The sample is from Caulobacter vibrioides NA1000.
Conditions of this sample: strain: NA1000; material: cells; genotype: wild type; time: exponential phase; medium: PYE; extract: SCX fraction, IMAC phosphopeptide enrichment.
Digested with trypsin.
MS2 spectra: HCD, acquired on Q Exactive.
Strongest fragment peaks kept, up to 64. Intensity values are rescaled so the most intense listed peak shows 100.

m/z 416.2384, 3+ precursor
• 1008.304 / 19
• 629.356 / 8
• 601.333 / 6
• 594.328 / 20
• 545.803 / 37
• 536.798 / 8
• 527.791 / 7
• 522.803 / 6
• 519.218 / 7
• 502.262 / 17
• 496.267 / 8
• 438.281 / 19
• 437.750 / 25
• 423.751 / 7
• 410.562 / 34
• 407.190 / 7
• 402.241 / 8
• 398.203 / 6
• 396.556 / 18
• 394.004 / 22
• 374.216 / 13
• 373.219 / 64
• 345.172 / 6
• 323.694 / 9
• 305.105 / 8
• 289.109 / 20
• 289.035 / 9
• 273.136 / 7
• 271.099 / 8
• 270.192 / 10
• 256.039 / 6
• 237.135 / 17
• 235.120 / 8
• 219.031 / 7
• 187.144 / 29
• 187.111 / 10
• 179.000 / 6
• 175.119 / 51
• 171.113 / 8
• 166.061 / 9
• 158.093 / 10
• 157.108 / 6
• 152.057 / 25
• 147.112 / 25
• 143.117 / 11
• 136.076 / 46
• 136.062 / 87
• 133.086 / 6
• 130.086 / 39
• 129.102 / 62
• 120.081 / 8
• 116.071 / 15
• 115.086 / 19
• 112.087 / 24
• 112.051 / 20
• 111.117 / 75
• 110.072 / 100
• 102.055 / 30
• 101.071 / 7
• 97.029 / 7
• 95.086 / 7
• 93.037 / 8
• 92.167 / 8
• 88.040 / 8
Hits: {"RVAYRVEPTR": "secure"}
Mods: none
Matched intensity: 33%
Protein: DNA-directed RNA polymerase subunit alpha (rpoA, B8H4F8)
Residues: 181-190
Species: Caulobacter vibrioides
Measured neutral mass: 1245.693 Da
Assignments:
102.055 E immonium
112.087 R-NH3 immonium
120.081 b2-NH3 2+
136.076 Y immonium
157.108 y1-H2O
158.093 y1-NH3
175.119 y1
187.111 y3 2+
323.694 b5 2+
373.219 y3
410.562 precursor-NH3 3+
437.750 b7 2+
496.267 y8 2+
502.262 y4
527.791 b9-H2O 2+
536.798 b9 2+
545.803 y9 2+
601.333 y5
629.356 b5-NH3